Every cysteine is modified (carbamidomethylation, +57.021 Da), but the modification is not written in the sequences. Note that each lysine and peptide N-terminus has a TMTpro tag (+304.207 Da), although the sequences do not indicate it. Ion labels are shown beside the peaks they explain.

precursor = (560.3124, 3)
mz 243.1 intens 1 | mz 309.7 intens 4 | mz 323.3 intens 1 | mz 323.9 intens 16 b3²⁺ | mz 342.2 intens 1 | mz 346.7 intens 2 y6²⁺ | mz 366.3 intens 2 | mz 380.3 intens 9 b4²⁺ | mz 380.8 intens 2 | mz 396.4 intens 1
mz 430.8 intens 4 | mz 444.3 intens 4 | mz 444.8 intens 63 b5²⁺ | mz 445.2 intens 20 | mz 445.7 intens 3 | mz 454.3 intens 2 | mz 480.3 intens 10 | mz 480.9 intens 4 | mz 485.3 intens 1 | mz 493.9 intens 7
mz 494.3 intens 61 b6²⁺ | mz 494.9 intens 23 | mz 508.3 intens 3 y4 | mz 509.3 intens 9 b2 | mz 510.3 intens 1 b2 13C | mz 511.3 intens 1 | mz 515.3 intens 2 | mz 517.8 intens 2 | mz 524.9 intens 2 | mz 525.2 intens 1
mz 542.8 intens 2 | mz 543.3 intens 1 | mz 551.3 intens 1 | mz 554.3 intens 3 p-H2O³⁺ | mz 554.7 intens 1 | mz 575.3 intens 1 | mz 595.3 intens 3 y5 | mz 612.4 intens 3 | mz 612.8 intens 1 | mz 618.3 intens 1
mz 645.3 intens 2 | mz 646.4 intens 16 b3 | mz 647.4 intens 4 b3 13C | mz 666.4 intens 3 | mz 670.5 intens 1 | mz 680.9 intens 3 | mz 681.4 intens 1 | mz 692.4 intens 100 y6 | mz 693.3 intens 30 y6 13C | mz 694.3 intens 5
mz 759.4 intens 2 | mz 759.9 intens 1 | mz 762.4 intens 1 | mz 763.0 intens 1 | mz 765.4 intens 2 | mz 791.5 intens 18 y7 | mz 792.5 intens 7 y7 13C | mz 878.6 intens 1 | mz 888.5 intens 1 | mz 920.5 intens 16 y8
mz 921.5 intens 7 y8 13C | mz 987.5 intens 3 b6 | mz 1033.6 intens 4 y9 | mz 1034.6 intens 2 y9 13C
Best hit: FGHLEVPSSVFR, almost certain
Chemical formula: C72[13C]7H120N18[15N]2O20; Calculated monoisotopic mass: 1677.9163 Da; Bond coverage: 7 of 11; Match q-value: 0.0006; Precursor neutral mass: 1677.915 Da

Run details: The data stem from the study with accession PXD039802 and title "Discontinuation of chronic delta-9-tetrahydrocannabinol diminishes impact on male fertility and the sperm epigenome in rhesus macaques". Origin (species): Macaca mulatta. Proteolysis was carried out with trypsin. Acquisition instrument: Orbitrap Fusion. Expect fragment mass errors of up to 0.5 m/z.